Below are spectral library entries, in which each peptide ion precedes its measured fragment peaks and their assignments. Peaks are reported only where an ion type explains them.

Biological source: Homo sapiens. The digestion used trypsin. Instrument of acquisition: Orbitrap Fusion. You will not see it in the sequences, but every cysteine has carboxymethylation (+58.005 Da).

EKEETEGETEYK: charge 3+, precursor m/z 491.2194
<129.102, 867> <y1-H2O>
<130.087, 328> <y1-NH3>
<136.076, 546> <imm(Y)>
<147.113, 718> <y1>
<185.094, 196> <b3-H2O++>
<240.135, 415> <b2-H2O>
<310.177, 1000> <y2>
<369.176, 308> <b3-H2O>
<421.211, 236> <y3-H2O>
<439.225, 201> <y3>
<498.225, 330> <b4-H2O>
<540.269, 776> <y4>
<617.268, 224> <b5>
<669.317, 168> <y5>
<726.338, 933> <y6>
<837.369, 247> <y7-H2O>
Match confidence: 99%

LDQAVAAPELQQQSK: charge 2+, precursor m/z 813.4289
<129.103, 38> <y1-H2O>
<130.086, 22> <y1-NH3>
<147.113, 46> <y1>
<171.113, 37> <internal AV>
<172.108, 22> <internal QA-CO>
<200.103, 46> <internal QA>
<201.124, 29> <a2>
<227.104, 24> <internal PE>
<229.119, 58> <b2>
<234.144, 30> <y2>
<240.135, 41> <internal AAP>
<242.151, 46> <internal LQ>
<244.094, 76> <internal DQ>
<299.171, 66> <internal QAV>
<313.190, 26> <internal AVAA>
<315.131, 148> <internal DQA>
<344.196, 26> <y3-H2O>
<357.178, 213> <b3>
<400.222, 51> <a4>
<410.207, 42> <b4-H2O>
<414.201, 112> <internal DQAV>
<428.216, 256> <b4>
<468.250, 36> <internal PELQ>
<472.255, 35> <y4-H2O>
<473.239, 48> <y4-NH3>
<490.264, 69> <y4>
<499.256, 57> <internal ELQQ>
<509.274, 40> <b5-H2O>
<527.285, 80> <b5>
<596.308, 37> <internal PELQQ>
<598.325, 52> <b6>
<618.326, 63> <y5>
<651.349, 30> <b7-H2O>
<669.363, 38> <b7>
<724.365, 70> <internal PELQQQ>
<731.407, 98> <y6>
<860.446, 28> <y7>
<939.494, 37> <y8-H2O>
<940.482, 51> <y8-NH3>
<957.506, 1000> <y8>
<1011.512, 42> <y9-NH3>
<1028.544, 405> <y9>
<1099.582, 600> <y10>
<1198.650, 210> <y11>
<1269.689, 68> <y12>
Match confidence: 99%

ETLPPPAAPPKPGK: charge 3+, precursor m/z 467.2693
<129.102, 402> <y1-H2O>
<130.086, 98> <y1-NH3>
<147.113, 153> <y1>
<187.108, 51> <y2-NH3>
<203.103, 71> <a2>
<204.135, 78> <y2>
<213.088, 371> <b2-H2O>
<231.098, 122> <b2>
<240.136, 151> <internal PAA>
<266.151, 84> <internal PPA>
<283.179, 43> <y3-H2O>
<301.188, 647> <y3>
<312.200, 184> <y6++>
<323.209, 388> <internal PPK>
<326.169, 88> <b3-H2O>
<337.190, 150> <internal PPAA>
<352.880, 209> <y11+++>
<363.204, 163> <internal PPPA>
<431.764, 380> <y9++>
<434.242, 355> <internal PPPAA>
<480.290, 1000> <y10++>
<526.339, 192> <y5>
<528.817, 500> <y11++>
<623.391, 626> <y6>
<694.433, 105> <y7>
<765.462, 120> <y8>
<862.521, 508> <y9>
<959.576, 177> <y10>
Match confidence: 99%